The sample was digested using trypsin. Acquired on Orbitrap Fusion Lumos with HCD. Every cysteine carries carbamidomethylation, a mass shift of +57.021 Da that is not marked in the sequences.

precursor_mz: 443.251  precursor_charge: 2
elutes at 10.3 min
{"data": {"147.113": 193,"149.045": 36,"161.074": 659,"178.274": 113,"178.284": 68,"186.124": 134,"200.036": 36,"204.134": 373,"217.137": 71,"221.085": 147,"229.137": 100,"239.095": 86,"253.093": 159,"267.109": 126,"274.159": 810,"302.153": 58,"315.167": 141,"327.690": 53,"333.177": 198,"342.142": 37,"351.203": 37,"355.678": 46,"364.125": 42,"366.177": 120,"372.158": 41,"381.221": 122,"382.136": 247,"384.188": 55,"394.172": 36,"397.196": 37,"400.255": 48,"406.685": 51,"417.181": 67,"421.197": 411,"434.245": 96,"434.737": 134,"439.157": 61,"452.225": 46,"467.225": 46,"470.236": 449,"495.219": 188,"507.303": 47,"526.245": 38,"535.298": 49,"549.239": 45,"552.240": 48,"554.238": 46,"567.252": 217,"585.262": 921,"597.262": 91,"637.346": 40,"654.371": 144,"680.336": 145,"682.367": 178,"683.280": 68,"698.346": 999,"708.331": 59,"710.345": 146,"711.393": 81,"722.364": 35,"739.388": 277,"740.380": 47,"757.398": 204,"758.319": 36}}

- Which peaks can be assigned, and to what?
  y1 147.113, y2 204.134, y3 351.203, y6 757.398, b4 535.298, b5 682.367, b6 739.388, y2-H2O 186.124, b5-NH3++ 333.177, b6-NH3 722.364, a4 507.303, a5 654.371, a6 711.393, precursor-H2O++ 434.245, precursor-NH3++ 434.737

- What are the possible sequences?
  KRSYFGK, 95%

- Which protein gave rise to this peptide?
  Insulin receptor substrate 4 (IRS4, O14654, Homo sapiens), residues 612 to 618; the same sequence is also encoded elsewhere (other genes: 1).

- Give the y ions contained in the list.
  y1, y2, y3 and y6.